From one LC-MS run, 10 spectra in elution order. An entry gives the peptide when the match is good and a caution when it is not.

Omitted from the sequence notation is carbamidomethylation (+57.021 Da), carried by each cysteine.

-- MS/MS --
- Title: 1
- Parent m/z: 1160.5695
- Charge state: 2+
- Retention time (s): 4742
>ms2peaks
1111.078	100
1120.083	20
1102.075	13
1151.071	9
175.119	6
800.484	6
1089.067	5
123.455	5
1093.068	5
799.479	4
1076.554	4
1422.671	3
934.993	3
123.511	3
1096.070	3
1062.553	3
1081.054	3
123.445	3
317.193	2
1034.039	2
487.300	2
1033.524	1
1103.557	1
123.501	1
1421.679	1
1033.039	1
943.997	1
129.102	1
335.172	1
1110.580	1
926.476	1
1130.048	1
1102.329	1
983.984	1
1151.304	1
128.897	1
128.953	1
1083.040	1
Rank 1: PGPTPSGTNVGSSGRS[Phospho]PSKAVAAR selected as M+2
How sure: speculative
Close rivals: PGPT[Phospho]PSGTNVGSSGRSPSKAVAAR selected as M+2 (speculative); PGPTPS[Phospho]GTNVGSSGRSPSKAVAAR selected as M+2 (speculative)
The site of the modification is ambiguous.
Labelled peaks under the best match: 175.119 y1, 317.193 y3, 335.172 b4-H2O, 487.300 y5, 799.479 y8, 800.484 y8 isotope, 1033.524 y22-H3PO4++, 1110.580 parent-H3PO4++, 1111.078 parent-H3PO4++ isotope, 1151.071 parent-NH3++, 1421.679 b16-H3PO4, 1422.671 b16-H3PO4 isotope

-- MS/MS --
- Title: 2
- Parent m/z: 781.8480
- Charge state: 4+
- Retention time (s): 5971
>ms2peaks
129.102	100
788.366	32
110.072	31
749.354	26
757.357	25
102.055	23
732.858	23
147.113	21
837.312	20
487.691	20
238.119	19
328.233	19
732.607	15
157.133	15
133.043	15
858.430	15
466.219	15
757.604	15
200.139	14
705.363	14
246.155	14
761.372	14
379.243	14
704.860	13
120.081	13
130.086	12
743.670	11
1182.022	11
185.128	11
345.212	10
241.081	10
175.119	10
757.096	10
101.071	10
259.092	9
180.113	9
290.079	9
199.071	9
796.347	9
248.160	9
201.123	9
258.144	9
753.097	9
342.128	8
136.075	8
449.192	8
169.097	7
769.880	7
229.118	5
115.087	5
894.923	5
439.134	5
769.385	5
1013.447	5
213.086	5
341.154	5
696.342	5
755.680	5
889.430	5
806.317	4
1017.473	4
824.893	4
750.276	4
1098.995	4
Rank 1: KAKS[Phospho]PAPGLASGDRPPS[Phospho]VSSVHSEGDCNR selected as M+1
How sure: speculative
Close rivals: KAKS[Phospho]PAPGLASGDRPPSVS[Phospho]SVHSEGDCNR selected as M+1 (speculative); KAKS[Phospho]PAPGLAS[Phospho]GDRPPSVSSVHSEGDCNR selected as M+1 (speculative); KAKS[Phospho]PAPGLASGDRPPSVSS[Phospho]VHSEGDCNR selected as M+1 (speculative)
The site of the modification is ambiguous.
Labelled peaks under the best match: 102.055 imm. E, 110.072 imm. H, 133.043 imm. C(cam), 175.119 y1, 200.139 b2, 328.233 b3, 449.192 y3, 487.691 y8++, 750.276 y6, 757.096 parent-H3PO4++++, 837.312 y7

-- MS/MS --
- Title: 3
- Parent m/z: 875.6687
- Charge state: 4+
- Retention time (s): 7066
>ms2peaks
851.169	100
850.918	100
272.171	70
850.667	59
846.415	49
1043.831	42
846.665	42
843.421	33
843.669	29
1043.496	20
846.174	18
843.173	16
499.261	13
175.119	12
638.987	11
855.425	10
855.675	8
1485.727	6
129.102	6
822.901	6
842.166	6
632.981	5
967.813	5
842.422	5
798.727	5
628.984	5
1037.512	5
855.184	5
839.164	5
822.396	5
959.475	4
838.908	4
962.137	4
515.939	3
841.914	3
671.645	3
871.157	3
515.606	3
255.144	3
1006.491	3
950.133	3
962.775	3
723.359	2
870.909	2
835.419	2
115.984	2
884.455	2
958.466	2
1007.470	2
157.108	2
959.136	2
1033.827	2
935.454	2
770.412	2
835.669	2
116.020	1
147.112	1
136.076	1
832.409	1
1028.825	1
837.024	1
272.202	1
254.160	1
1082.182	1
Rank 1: RVQDLSAGGQGSLTDSGPERRPEGPGAQAPSS[Phospho]PR selected as M+2
How sure: fair
Close rivals: -
Labelled peaks: 157.108 y1-H2O, 175.119 y1, 254.160 y2-H2O, 255.144 y2-NH3, 272.171 y2, 499.261 b4, 671.645 y19+++, 723.359 b21+++, 770.412 b7, 798.727 b23+++, 850.667 parent-H3PO4++++, 850.918 parent-H3PO4++++ isotope, 851.169 parent-H3PO4++++ 2nd isotope, 870.909 parent-NH3++++, 871.157 parent-NH3++++ isotope, 884.455 b9, 935.454 b28+++, 959.136 b29+++, 959.475 b29+++ isotope, 962.775 y29+++, 1006.491 b20++, 1485.727 b15

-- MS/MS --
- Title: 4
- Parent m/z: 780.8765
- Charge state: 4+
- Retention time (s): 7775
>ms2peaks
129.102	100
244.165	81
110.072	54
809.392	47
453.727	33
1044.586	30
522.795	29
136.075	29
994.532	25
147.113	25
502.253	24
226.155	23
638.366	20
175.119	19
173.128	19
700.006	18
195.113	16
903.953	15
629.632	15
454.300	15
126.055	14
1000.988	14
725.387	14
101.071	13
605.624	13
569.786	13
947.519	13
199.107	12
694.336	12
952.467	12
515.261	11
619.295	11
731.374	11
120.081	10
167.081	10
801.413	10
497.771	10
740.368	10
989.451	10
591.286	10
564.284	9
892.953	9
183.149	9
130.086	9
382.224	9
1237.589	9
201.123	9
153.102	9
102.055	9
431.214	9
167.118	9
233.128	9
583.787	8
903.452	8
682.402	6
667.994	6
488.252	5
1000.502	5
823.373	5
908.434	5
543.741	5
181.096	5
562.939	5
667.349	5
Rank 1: KYREYS[Phospho]PPYAPSHQQYPPSHATPLPK selected as M+1
How sure: good
Close rivals: -
Labelled peaks: 101.071 imm. Q, 102.055 imm. E, 110.072 imm. H, 129.102 y1-H2O, 130.086 y1-NH3, 136.075 imm. Y, 147.113 y1, 167.118 int(PP-CO), 181.096 int(TP-H2O), 195.113 int(PP), 199.107 int(TP), 226.155 y2-H2O, 244.165 y2, 382.224 y7++, 453.727 b7-H3PO4++, 454.300 y4, 502.253 b8-H3PO4++, 522.795 y10++, 583.787 b9-H3PO4++, 591.286 int(PPSHAT), 619.295 b10-H3PO4++, 740.368 b5, 809.392 b6-H3PO4, 892.953 y16++, 947.519 y9, 989.451 b16-H3PO4++, 1000.988 y18-H2O++, 1044.586 y10, 1237.589 b10-H3PO4

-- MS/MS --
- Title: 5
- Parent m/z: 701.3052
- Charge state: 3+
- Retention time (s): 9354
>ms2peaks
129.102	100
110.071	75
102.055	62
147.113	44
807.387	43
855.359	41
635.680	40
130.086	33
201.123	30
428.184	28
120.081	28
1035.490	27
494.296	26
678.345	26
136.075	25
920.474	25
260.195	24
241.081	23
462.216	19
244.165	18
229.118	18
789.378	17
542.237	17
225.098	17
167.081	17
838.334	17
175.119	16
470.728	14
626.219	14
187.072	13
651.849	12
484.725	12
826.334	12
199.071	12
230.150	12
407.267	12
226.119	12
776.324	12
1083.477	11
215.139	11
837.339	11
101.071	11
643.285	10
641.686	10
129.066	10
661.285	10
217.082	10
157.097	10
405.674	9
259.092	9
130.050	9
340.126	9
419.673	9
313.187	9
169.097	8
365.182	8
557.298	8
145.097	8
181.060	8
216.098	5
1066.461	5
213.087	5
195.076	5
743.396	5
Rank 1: TKSHDDGNIDLES[Phospho]DSFLK selected as M+1
How sure: good
Close rivals: -
Labelled peaks: 102.055 imm. E, 110.071 imm. H, 120.081 imm. F, 129.102 y1-H2O, 130.086 y1-NH3, 147.113 y1, 201.123 int(ID-CO), 225.098 int(SH), 229.118 int(ID), 230.150 b2, 260.195 y2, 340.126 int(SHD), 407.267 y3, 419.673 b8-NH3++, 428.184 b8++, 484.725 b9++, 494.296 y4, 542.237 b10++, 678.345 y6-H3PO4, 776.324 y6, 807.387 y7-H3PO4, 837.339 b8-H2O, 838.334 b8-NH3, 855.359 b8, 920.474 y8-H3PO4, 1035.490 y9-H3PO4, 1083.477 b10

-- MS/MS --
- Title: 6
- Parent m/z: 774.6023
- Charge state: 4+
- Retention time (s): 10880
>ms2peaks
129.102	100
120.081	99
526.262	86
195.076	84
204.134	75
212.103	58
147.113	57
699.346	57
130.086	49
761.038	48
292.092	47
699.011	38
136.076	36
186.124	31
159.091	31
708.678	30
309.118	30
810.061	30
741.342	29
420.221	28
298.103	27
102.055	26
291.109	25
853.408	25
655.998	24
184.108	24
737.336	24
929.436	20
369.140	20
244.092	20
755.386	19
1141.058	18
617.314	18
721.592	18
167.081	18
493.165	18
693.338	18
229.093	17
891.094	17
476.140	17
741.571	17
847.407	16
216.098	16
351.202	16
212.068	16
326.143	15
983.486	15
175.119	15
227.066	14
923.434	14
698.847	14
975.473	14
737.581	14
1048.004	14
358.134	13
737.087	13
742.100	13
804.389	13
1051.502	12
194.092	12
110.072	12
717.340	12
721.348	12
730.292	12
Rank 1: NPNNEFWEANRDIYLS[Phospho]PDRTGSSFGK selected as M+1
How sure: firm
Close rivals: -
Labelled peaks: 102.055 imm. E, 120.081 imm. F, 129.102 y1-H2O, 130.086 y1-NH3, 136.076 imm. Y, 147.113 y1, 159.091 imm. W, 184.108 a2, 186.124 y2-H2O, 194.092 b2-H2O, 195.076 b2-NH3, 204.134 y2, 212.103 b2, 216.098 int(NE-CO), 229.093 int(NN), 244.092 int(NE), 309.118 b3-NH3, 326.143 b3, 351.202 y3, 358.134 int(NNE), 420.221 y8++, 493.165 int(LS[Phospho]PD), 526.262 y10++, 617.314 y12-H3PO4++, 698.847 y13-H3PO4++, 699.346 y13-H3PO4++ isotope, 755.386 y14-H3PO4++, 983.486 y18-H3PO4++, 1048.004 y19-H3PO4++, 1141.058 y20-H3PO4++

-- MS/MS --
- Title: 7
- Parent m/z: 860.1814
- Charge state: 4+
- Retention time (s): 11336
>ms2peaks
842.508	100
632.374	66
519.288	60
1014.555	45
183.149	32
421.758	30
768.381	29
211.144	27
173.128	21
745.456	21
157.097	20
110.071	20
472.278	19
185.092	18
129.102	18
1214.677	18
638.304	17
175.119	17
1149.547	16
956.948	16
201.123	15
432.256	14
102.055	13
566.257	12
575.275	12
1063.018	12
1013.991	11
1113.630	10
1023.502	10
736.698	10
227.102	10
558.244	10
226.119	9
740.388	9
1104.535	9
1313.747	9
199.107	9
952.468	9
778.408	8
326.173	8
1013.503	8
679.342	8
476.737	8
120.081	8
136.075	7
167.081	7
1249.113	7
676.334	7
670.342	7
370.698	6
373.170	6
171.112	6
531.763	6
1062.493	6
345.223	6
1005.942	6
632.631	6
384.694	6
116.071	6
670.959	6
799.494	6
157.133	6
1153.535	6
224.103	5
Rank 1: SPGCRPLPSAGS[Phospho]PTPTTHEIVTVGDPLLSSGLR selected as M+1
How sure: good
Close rivals: -
Labelled peaks: 102.055 imm. E, 110.071 imm. H, 157.097 a2, 167.081 b2-H2O, 171.112 int(GL), 173.128 int(VT-CO), 175.119 y1, 183.149 int(PL-CO), 185.092 b2, 199.107 int(PT), 201.123 int(VT), 211.144 int(PL), 224.103 b3-H2O, 326.173 int(DPL), 345.223 y3, 373.170 int(TVGD), 384.694 b7++, 421.758 y8++, 432.256 y4, 476.737 b9++, 519.288 y5, 531.763 b11-H2O++, 558.244 b5, 566.257 int(PTTHE), 575.275 b12-H3PO4++, 632.374 y6, 670.959 b19+++, 679.342 int(PTTHEI), 740.388 a7, 745.456 y7, 768.381 b7, 842.508 y8, 952.468 b9, 956.948 b19-H3PO4++, 1005.942 b19++, 1013.503 b20-H3PO4++, 1014.555 y10, 1023.502 b10, 1062.493 b20++, 1063.018 b21-H3PO4++, 1113.630 y11, 1149.547 b12-H3PO4, 1153.535 b22-H2O++, 1214.677 y12, 1249.113 b25-H3PO4++, 1313.747 y13

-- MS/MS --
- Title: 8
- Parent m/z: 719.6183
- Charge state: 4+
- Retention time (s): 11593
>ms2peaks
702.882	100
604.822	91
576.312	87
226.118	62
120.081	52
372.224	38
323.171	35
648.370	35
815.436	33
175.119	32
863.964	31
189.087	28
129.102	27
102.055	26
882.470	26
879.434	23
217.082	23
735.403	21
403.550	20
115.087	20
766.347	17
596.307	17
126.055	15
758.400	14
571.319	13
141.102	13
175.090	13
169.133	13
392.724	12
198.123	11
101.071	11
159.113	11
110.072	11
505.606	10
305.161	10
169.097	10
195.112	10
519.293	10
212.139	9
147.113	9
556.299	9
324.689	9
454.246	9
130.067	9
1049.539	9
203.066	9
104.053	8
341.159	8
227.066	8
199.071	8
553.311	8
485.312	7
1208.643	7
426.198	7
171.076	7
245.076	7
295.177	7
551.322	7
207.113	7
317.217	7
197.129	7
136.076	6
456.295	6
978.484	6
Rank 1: LNS[Phospho]EPWGLVAPPQPVPPTEGRPGIER selected as M+2
How sure: good
Close rivals: -
Labelled peaks: 101.071 imm. Q, 102.055 imm. E, 141.102 int(AP-CO), 169.097 int(AP), 169.133 int(PV-CO), 175.119 y1, 195.112 int(PP), 197.129 int(PV), 198.123 int(PQ-CO), 226.118 int(PQ), 323.171 int(PPQ), 341.159 int(PWG), 392.724 y7++, 403.550 y11+++, 426.198 b4-H3PO4, 454.246 int(PWGL), 519.293 int(PPQPV), 553.311 y5-H2O, 556.299 y10++, 571.319 y5, 576.312 y16+++, 596.307 y11-NH3++, 604.822 y11++, 702.882 y13++, 758.400 y14-NH3++, 766.347 b7-H3PO4, 815.436 y15++, 863.964 y16++, 879.434 b8-H3PO4, 1049.539 b10-H3PO4, 1208.643 y11

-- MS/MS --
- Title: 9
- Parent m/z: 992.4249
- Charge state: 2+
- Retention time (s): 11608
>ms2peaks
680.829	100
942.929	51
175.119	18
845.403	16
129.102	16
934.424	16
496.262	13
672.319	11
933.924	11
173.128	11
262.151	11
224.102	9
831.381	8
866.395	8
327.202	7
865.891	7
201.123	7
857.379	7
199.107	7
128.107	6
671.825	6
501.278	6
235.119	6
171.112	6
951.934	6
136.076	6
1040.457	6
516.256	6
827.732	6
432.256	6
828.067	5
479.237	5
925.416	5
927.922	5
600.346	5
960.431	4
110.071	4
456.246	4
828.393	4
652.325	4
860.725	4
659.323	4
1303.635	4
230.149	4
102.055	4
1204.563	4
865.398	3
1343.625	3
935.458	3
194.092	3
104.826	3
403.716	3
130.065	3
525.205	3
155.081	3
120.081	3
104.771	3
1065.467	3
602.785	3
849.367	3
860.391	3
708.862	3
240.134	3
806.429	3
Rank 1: GPS[Phospho]WDPFRDWYPHSR selected as M+1
How sure: firm
Close rivals: -
Labelled peaks: 110.071 imm. H, 120.081 imm. F, 136.076 imm. Y, 155.081 b2, 175.119 y1, 224.102 b3-H3PO4, 235.119 int(PH), 262.151 y2, 479.237 y4-NH3, 496.262 y4, 516.256 int(DPFR), 525.205 b5-H3PO4, 659.323 y5, 671.825 y10-H2O++, 672.319 y10-NH3++, 680.829 y10++, 831.381 y12++, 845.403 y6, 865.398 int(PFRDWY), 865.891 y13-H3PO4++, 866.395 y13-H3PO4++ isotope, 942.929 parent-H3PO4++, 960.431 y7, 1040.457 b9-H3PO4, 1343.625 y10-NH3

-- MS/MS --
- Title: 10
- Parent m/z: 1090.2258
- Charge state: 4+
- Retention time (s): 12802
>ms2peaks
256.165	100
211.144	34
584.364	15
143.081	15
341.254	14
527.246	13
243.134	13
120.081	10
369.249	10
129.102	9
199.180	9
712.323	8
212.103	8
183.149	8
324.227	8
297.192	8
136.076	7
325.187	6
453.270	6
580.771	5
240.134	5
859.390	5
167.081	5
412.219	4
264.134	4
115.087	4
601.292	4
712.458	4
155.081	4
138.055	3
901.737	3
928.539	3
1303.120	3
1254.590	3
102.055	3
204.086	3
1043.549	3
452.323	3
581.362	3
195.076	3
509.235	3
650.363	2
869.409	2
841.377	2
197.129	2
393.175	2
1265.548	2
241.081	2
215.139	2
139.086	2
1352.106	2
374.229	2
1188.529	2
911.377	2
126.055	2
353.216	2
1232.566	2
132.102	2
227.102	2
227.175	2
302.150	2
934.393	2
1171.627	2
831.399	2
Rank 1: AALIPGGLS[Phospho]DGQFYS[Phospho]PPESEAGS[Phospho]EEAEEKQDSEKPLLEL
How sure: speculative
Close rivals: AALIPGGLS[Phospho]DGQFYS[Phospho]PPES[Phospho]EAGSEEAEEKQDSEKPLLEL (speculative); AALIPGGLSDGQFYS[Phospho]PPES[Phospho]EAGS[Phospho]EEAEEKQDSEKPLLEL (speculative); AALIPGGLS[Phospho]DGQFYSPPES[Phospho]EAGS[Phospho]EEAEEKQDSEKPLLEL (speculative)
The site of the modification is ambiguous.
Labelled peaks under the best match: 102.055 imm. E, 115.087 a2, 120.081 imm. F, 132.102 y1, 136.076 imm. Y, 143.081 b2, 155.081 int(PG), 183.149 int(IP-CO), 199.180 int(LI-CO), 211.144 int(IP), 212.103 int(PGG), 227.102 int(PE), 227.175 int(LI), 243.134 y2-H2O, 256.165 b3, 324.227 int(LIP), 325.187 int(IPGG), 341.254 a4, 369.249 b4, 374.229 y3, 452.323 int(KPLL), 453.270 int(PLLE), 584.364 y5, 650.363 y11++, 712.458 y6, 928.539 y8, 1043.549 y9, 1171.627 y10, 1352.106 y24-H2O++

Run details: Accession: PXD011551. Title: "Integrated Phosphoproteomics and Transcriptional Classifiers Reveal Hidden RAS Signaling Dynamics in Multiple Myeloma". The sample under study is from Homo sapiens. The sample was digested using trypsin. Data were collected with HCD fragmentation on Q Exactive Plus.